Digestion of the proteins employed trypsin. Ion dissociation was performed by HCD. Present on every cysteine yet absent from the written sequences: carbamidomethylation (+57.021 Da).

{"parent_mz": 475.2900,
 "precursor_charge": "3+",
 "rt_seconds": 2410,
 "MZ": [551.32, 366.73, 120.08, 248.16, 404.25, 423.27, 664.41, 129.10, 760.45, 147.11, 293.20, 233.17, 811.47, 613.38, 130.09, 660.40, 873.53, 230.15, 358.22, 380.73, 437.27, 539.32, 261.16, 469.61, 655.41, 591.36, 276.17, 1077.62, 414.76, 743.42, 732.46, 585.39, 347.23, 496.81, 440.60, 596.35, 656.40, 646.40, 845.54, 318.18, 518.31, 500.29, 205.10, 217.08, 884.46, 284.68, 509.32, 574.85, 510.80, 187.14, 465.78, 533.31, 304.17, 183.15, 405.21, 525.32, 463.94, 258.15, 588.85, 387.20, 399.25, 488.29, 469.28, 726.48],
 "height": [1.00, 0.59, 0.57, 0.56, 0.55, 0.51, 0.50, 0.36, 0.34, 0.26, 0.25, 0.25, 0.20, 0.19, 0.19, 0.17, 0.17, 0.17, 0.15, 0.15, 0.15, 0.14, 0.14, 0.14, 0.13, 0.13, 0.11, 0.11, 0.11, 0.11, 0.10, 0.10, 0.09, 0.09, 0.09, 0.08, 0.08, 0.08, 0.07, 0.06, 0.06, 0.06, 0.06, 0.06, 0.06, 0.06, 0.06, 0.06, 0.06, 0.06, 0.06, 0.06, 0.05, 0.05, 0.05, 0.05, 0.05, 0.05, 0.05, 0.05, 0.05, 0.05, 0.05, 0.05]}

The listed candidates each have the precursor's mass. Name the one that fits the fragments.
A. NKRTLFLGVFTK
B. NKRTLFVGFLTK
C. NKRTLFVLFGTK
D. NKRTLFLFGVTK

Answer: D

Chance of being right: 0.90
Annotation: [(147.11, "y1"), (248.16, "y2"), (347.23, "y3"), (404.25, "y4"), (551.32, "y5"), (276.17, "y5 2+"), (664.41, "y6"), (811.47, "y7"), (591.36, "y10 2+"), (655.41, "y11 2+"), (399.25, "b3"), (500.29, "b4"), (613.38, "b5"), (760.45, "b6"), (380.73, "b6 2+"), (873.53, "b7"), (437.27, "b7 2+"), (510.80, "b8 2+"), (1077.62, "b9"), (539.32, "b9 2+"), (588.85, "b10 2+"), (129.10, "y1-H2O"), (130.09, "y1-NH3"), (230.15, "y2-H2O"), (533.31, "y5-H2O"), (646.40, "y6-H2O"), (596.35, "b5-NH3"), (743.42, "b6-NH3"), (585.39, "a5"), (732.46, "a6"), (845.54, "a7"), (469.28, "precursor-H2O 3+"), (469.61, "precursor-NH3 3+"), (205.10, "int(FG)"), (233.17, "int(LF-CO)"), (258.15, "int(GVT)"), (261.16, "int(LF)"), (304.17, "int(FGV)"), (318.18, "int(LFG)"), (405.21, "int(FGVT)"), (518.31, "int(RTLF)"), (120.08, "imm. F")]